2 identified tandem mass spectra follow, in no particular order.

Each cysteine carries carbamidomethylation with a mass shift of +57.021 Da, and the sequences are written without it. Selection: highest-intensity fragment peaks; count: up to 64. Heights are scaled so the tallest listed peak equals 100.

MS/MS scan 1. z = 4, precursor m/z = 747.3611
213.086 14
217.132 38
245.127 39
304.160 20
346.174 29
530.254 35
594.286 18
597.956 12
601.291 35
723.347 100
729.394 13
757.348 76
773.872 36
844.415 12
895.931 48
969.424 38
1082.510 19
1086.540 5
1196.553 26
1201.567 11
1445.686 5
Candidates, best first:
  VLHDEYPDLNPFTPFDEIDKAPEER (0.99)
Precursor error: +4.0 ppm | Explained intensity: 98% | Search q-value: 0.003
Assignments: 213.086 [PD internal], 217.132 [PF-CO internal], 245.127 [PF internal], 304.160 [y2], 346.174 [PFT internal], 530.254 [y4], 594.286 [b5], 601.291 [y5], 723.347 [y12++], 729.394 [y6], 757.348 [b6], 773.872 [y13++], 844.415 [y7], 895.931 [y15++], 969.424 [b8], 1082.510 [b9], 1086.540 [y9], 1196.553 [b10], 1201.567 [y10], 1445.686 [y12]

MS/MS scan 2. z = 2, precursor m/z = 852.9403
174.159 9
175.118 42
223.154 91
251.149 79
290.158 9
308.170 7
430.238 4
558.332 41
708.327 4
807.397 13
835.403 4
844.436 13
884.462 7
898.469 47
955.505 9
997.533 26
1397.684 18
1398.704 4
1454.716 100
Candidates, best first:
  HIGPSTDVPAGDIGVGGR (0.90)
Precursor error: +4.1 ppm | Explained intensity: 91% | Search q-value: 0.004
Assignments: 175.118 [y1], 223.154 [a2], 251.149 [b2], 290.158 [b3-H2O], 308.170 [b3], 558.332 [y6], 708.327 [b7], 807.397 [b8], 898.469 [y10], 997.533 [y11], 1397.684 [y15], 1398.704 [b15-H2O], 1454.716 [y16]

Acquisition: Dental calculus demineralised and proteins extracted by SP3 modified for calculus, trypsin digestion; nanoLC on C18 HSS T3 column, Q Exactive or Q Exactive HF, data-dependent top-12 HCD. The sample: organism: Homo sapiens; material: dental calculus (archaeological); extract: SP3 protein extraction, trypsin digest. Digestion enzyme: trypsin.